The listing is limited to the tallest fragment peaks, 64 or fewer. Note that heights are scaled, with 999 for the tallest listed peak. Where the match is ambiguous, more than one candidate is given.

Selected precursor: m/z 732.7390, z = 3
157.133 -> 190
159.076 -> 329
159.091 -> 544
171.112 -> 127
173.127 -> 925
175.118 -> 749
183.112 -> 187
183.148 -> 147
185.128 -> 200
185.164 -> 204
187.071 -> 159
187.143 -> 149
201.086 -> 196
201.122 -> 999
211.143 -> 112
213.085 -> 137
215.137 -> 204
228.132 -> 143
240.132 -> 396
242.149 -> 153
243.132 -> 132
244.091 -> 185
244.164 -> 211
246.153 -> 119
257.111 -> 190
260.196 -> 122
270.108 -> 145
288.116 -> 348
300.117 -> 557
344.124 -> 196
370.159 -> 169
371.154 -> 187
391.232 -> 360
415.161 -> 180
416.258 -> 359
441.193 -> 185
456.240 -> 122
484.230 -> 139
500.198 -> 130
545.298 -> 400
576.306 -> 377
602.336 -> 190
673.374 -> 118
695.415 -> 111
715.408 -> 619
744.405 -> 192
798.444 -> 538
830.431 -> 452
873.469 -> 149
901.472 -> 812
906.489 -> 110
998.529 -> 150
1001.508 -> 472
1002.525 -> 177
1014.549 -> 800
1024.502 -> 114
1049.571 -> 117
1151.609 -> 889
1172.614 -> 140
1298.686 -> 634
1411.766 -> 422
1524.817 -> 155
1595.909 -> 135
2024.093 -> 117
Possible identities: {"VTGETIALLFHLADAVGLAER": "confident, 99%"}
PTMs: none; Theoretical neutral mass: 2195.1950 Da; Error: +0.1 ppm; Matched intensity: 65%; Bonds covered: 12 of 20; Organism: Phaeodactylum tricornutum; Precursor neutral mass: 2195.195 Da
Interpreted peaks: {"157.133": "int IA-CO", "159.076": "int TG", "171.112": "int AV", "173.127": "a2", "175.118": "y1", "183.112": "b2-H2O", "185.128": "int IA", "187.071": "int GE", "187.143": "int TI-CO", "201.086": "int AE", "201.122": "b2", "215.137": "int TI", "228.132": "int AVG", "240.132": "b3-H2O", "242.149": "int GLA", "270.108": "int TGE-H2O", "288.116": "int TGE", "545.298": "y5", "576.306": "y11²⁺", "715.408": "y7", "798.444": "y15²⁺", "830.431": "y8", "901.472": "y9", "998.529": "y19²⁺", "1002.525": "b20-H2O²⁺", "1014.549": "y10", "1151.609": "y11", "1298.686": "y12", "1411.766": "y13", "1524.817": "y14", "1595.909": "y15"}

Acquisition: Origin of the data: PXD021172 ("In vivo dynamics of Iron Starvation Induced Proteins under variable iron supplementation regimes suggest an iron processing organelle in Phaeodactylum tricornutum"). The sample was taken from Phaeodactylum tricornutum. Sample details: material: cells. The digesting enzyme was trypsin. The data come from Q Exactive Plus.